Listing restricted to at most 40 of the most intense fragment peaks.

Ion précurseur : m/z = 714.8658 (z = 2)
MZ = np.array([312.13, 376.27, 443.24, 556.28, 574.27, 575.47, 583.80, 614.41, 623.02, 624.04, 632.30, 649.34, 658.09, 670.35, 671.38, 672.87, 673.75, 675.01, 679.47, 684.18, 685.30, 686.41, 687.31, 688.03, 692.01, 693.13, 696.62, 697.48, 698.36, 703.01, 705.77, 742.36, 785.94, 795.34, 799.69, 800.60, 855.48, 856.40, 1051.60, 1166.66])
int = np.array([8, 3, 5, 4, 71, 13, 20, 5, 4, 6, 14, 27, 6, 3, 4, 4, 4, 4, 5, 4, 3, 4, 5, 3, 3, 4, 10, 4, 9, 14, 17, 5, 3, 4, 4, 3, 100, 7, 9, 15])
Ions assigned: 574.27: y5 | 687.31: y6 +I | 742.36: b4 | 855.48: b5 +I | 1051.60: b7 +PV | 1166.66: b8 +D | 556.28: y5-H2O | 705.77: prec-H2O²⁺ | 856.40: b5 isotope
Ranking:
- [TMT6plex]-YGYEIPVDML | 90%
PTMs: a TMT 6/10/11-plex tag on the N-terminus | Elemental formula: C64[13C]4H102N11[15N]O19S | Theoretical neutral mass: 1427.7209 Da | Error: -2.7 ppm | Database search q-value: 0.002 | Protein match: Proteasome subunit alpha type-6 (Psma6, P60901) | Position in protein: 105-114 | Taxon: Rattus norvegicus | Termini: one end was not made by the enzyme | Residues the ladder does not order: Y1-E4, P6-V7, M9-L10

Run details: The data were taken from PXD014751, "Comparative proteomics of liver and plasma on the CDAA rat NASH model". The sample originates from Rattus norvegicus. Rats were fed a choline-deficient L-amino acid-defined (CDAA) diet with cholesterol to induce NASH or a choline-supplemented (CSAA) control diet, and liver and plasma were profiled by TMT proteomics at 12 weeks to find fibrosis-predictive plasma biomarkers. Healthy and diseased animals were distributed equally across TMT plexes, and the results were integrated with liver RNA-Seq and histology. Conditions of this sample: strain: Han Wistar (RjHan:WI); time: 12 weeks on diet; diet: CDAA and CSAA animals mixed in one TMT plex. The peptides result from digestion with trypsin. Spectra from Orbitrap Fusion Lumos, fragmentation method CID. Fragment tolerance: 0.5 m/z.